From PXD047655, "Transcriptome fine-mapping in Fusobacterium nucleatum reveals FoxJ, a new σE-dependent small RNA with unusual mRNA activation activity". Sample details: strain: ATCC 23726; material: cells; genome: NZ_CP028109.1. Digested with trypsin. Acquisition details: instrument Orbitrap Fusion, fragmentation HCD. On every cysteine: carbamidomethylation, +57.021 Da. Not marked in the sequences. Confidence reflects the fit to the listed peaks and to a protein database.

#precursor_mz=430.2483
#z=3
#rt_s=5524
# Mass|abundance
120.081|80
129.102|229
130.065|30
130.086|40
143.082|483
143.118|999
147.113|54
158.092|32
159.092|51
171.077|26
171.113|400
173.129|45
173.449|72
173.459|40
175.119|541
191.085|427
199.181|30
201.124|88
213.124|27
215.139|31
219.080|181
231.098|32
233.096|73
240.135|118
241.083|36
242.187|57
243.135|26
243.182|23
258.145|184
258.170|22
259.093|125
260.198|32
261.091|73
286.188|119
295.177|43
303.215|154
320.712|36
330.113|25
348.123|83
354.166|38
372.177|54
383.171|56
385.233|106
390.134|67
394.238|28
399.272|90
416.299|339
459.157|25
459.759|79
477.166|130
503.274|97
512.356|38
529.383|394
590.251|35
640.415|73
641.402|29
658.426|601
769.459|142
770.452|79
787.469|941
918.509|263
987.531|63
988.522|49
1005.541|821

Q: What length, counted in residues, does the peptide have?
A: It has 11 residues.

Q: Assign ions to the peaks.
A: 175.119 -> y1 +R, 303.215 -> y2 +K, 416.299 -> y3 +L, 529.383 -> y4 +I, 658.426 -> y5 +E, 787.469 -> y6 +E, 394.238 -> y6++, 918.509 -> y7 +M, 459.759 -> y7++, 1005.541 -> y8 +S, 503.274 -> y8++, 171.113 -> b2 +IG, 158.092 -> y1-NH3, 286.188 -> y2-NH3, 399.272 -> y3-NH3, 512.356 -> y4-NH3, 640.415 -> y5-H2O, 641.402 -> y5-NH3, 320.712 -> y5-H2O++, 769.459 -> y6-H2O, 385.233 -> y6-H2O++, 987.531 -> y8-H2O, 988.522 -> y8-NH3, 143.118 -> a2, 173.129 -> int(IS-CO), 191.085 -> int(SM-CO), 201.124 -> int(IS), 215.139 -> int(EI-CO), 219.080 -> int(SM), 231.098 -> int(EE-CO), 233.096 -> int(ME-CO), 240.135 -> int(GIS-H2O), 241.083 -> int(EE-H2O), 242.187 -> int(LK), 243.135 -> int(EI), 258.145 -> int(GIS), 259.093 -> int(EE), 261.091 -> int(ME), 330.113 -> int(SME-H2O), 348.123 -> int(SME), 354.166 -> int(EEI-H2O), 372.177 -> int(EEI), 390.134 -> int(MEE), 477.166 -> int(SMEE)

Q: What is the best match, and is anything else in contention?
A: IGISMEEILKR, 99%

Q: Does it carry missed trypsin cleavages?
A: 1; cleavage was missed after K10.